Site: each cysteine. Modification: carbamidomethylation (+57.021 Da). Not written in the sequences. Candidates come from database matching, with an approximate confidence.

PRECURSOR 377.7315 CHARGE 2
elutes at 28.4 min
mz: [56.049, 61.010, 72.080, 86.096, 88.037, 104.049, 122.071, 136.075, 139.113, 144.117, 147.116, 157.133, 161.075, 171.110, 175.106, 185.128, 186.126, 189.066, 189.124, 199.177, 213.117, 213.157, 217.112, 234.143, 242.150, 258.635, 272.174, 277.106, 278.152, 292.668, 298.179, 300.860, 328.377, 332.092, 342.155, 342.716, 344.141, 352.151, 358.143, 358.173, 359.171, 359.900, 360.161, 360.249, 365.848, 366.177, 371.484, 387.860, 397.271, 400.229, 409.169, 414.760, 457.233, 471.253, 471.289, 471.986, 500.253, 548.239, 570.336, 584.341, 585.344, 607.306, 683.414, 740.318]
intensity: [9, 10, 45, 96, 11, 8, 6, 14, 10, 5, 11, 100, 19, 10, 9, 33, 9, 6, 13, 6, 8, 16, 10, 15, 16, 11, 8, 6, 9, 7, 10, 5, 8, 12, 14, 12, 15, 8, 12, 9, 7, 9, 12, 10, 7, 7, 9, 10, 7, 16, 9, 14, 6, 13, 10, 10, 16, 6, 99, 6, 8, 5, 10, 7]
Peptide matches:
* ALGLQPR: 95%
Chemical formula: C33H59N11O9
Precursor error: -1.7 ppm
Intensity explained: 40%
Bonds covered: 5 of 6
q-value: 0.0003
Precursor neutral mass: 753.448 Da
Order not shown by the fragments: P6-R7
Annotation:
y2 272.174
y3 400.229
y5 570.336
y6 683.414
b2 185.128
b3 242.150
a2 157.133
imm L/I 86.096

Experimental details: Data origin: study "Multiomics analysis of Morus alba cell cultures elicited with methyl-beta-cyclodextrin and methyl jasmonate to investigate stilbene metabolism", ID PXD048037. The sample material stems from Morus alba. Sample details: material: suspension culture cells; extract: total protein, phenol extraction, tryptic digest. The proteins underwent trypsin digestion. The mass spectrometer used was 6550 iFunnel Q-TOF LC/MS, with CID as the fragmentation method.